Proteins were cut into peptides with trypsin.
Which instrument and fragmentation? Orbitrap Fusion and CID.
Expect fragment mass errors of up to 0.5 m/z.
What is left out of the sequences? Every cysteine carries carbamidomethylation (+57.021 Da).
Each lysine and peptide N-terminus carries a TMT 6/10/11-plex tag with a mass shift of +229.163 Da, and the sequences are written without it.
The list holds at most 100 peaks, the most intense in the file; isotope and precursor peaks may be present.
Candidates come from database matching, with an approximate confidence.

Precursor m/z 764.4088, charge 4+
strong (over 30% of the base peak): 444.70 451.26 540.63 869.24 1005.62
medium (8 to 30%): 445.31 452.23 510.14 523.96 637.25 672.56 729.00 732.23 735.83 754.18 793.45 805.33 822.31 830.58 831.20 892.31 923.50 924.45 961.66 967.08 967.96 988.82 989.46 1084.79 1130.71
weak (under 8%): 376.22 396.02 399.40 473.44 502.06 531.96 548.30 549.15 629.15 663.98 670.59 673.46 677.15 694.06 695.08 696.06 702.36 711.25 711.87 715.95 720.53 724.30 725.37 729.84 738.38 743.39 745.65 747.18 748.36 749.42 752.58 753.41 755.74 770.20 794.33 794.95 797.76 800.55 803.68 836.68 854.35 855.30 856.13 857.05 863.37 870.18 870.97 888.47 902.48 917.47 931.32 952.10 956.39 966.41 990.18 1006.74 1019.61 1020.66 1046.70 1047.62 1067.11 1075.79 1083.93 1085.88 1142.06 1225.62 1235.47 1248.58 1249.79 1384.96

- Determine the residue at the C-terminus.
  Arginine [R].

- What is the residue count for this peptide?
  Its length is 22 residues.

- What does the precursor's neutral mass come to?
  In daltons, 3053.606, from (m/z − 1.00728) × 4.

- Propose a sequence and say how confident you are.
  #1 KWDGTPEALEGFADRPFLDYLR - almost certain

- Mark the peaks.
  451.26 = y3+ +YLR, 923.50 = y7+, 540.63 = y8++ +R, 735.83 = y12++, 892.31 = y15++ +ALE, 888.47 = b3+ +KWD, 444.70 = b3++, 523.96 = b5++ +GT, 637.25 = b7++ +PE, 672.56 = b8++ +A, 729.00 = b9++ +L, 793.45 = b10++ +E, 822.31 = b11++ +G, 988.82 = b14++ +FAD, 830.58 = b18+++, 869.24 = b19+++ +D, 548.30 = y4-H2O+, 452.23 = y3+ isotope, 924.45 = y7+ isotope

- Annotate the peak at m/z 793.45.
  At m/z 793.45 the ion is b10++, which denotes the first 10 residues (KWDGTPEALE), charge 2+.

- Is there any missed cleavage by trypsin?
  It contains 1, located after K1.

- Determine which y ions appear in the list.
  y3, y7, y8, y12 and y15.

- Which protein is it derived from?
  Rab proteins geranylgeranyltransferase component A (PAPYR_4445, A0ABQ8UKE3), residues 173 to 194.